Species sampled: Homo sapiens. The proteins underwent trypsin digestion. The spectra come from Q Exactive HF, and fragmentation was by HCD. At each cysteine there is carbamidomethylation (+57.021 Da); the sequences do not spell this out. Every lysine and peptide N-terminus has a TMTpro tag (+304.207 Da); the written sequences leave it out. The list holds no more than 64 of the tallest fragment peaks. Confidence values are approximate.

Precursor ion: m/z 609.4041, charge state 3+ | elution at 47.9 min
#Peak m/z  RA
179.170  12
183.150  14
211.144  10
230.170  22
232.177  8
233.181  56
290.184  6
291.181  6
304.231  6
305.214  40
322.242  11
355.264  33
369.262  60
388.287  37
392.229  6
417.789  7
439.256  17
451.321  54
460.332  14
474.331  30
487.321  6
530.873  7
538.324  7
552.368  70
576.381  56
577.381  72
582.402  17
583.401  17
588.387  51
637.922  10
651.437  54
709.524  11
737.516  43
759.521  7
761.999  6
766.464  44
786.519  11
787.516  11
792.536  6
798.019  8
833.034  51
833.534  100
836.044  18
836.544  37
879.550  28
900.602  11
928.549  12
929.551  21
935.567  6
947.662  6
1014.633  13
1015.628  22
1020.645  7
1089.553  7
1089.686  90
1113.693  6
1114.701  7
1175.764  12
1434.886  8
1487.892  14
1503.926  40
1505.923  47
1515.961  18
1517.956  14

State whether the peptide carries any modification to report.
No reportable modification.

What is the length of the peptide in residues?
A total of 8 residues.

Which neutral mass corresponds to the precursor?
The expression (m/z − 1.00728) × 3 evaluates to 1825.190 Da.

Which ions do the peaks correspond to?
[(451.321, "y1 +K"), (552.368, "y2 +T"), (651.437, "y3 +V"), (766.464, "y4 +D"), (879.550, "y5 +L"), (1089.686, "y7 +PI"), (737.516, "b1 +K"), (369.262, "b1(2+)"), (417.789, "b2(2+) +P"), (947.662, "b3 +I"), (474.331, "b3(2+)"), (530.873, "b4(2+) +L"), (1175.764, "b5 +D"), (588.387, "b5(2+)"), (637.922, "b6(2+) +V"), (709.524, "a1"), (439.256, "int PILD"), (538.324, "int PILDV"), (305.214, "tag ion")]

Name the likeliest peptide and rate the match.
1. KPILDVTK, probability 90%